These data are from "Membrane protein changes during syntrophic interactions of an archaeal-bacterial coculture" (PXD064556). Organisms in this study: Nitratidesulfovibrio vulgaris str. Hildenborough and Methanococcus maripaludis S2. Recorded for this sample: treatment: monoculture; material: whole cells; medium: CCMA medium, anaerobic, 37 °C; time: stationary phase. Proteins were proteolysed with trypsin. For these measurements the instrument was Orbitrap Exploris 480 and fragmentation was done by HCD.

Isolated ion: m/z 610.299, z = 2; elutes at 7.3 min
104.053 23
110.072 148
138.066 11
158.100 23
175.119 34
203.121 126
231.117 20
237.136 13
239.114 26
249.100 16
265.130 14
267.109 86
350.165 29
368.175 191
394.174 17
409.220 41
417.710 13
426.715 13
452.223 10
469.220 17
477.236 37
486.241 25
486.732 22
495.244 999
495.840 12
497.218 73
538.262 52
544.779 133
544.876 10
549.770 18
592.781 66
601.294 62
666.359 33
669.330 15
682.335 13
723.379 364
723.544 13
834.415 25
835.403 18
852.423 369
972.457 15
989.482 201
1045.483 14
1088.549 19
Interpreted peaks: y1 175.119 | y3 409.220 | y4 538.262 | y5 666.359 | y6 723.379 | y7 852.423 | y7^2 426.715 | y8 989.482 | y8^2 495.244 | y9 1088.549 | y9^2 544.779 | b2 231.117 | b3 368.175 | b4 497.218 | b6 682.335 | b9 1045.483 | y7-H2O 834.415 | y7-NH3 835.403 | y7-H2O^2 417.710 | y8-NH3 972.457 | y8-H2O^2 486.241 | y8-NH3^2 486.732 | b3-H2O 350.165 | a2 203.121 | a4 469.220 | p-H2O^2 601.294 | int VH 237.136 | int HE-CO 239.114 | int HE-H2O 249.100 | int HE 267.109 | int HEGK 452.223 | M immonium 104.053 | H immonium 110.072
Peptide call: MVHEGKEYAR (confidence 99%)
Molecular formula: C52H82N16O16S; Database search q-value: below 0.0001